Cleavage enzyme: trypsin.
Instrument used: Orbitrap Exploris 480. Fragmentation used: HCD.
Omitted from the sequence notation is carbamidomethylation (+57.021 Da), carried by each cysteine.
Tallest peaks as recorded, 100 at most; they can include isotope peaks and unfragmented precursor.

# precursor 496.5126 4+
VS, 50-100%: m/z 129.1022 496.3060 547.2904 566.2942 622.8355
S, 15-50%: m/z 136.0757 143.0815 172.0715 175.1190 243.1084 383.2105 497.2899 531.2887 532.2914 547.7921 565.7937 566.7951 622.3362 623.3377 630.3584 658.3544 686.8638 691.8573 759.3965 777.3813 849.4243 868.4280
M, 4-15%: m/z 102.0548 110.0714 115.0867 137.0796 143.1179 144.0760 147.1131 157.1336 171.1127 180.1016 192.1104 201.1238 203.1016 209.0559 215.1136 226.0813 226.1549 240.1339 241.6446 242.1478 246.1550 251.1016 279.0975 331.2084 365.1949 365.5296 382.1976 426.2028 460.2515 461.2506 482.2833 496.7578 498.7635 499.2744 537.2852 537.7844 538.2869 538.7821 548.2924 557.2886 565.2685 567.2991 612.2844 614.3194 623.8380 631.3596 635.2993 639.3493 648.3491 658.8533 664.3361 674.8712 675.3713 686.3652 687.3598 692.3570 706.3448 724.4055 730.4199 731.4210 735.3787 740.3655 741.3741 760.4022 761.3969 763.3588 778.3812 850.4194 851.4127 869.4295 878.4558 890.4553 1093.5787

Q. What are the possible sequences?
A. YDKEVAALPKQEEVHAR
Match probability: 0.99

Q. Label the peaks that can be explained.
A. imm. E 102.0548; imm. H 110.0714; imm. Y 136.0757; imm. Y iso1 137.0796; y1 175.1190; y3++ 192.1104; y4++ 241.6446; internal VAA 242.1478; y2 246.1550; a2 251.1016; b2 279.0975; y9+++ 365.1949; y9+++ iso1 365.5296; y3 383.2105; y7-NH3++ 426.2028; y4 482.2833; y8++ 498.7635; y9++ 547.2904; y9++ iso1 547.7921; y9++ iso2 548.2924; b11++ 622.3362; y11-H2O++ 630.3584; b5 635.2993; y11++ 639.3493; y12++ 674.8712; y12++ iso1 675.3713; b12++ 686.8638; b12++ iso1 687.3598; b6 706.3448; y13++ 724.4055; y6 740.3655; y6 iso1 741.3741; b7 777.3813; b7 iso1 778.3812; y7 868.4280; y7 iso1 869.4295; b8 890.4553; y9 1093.5787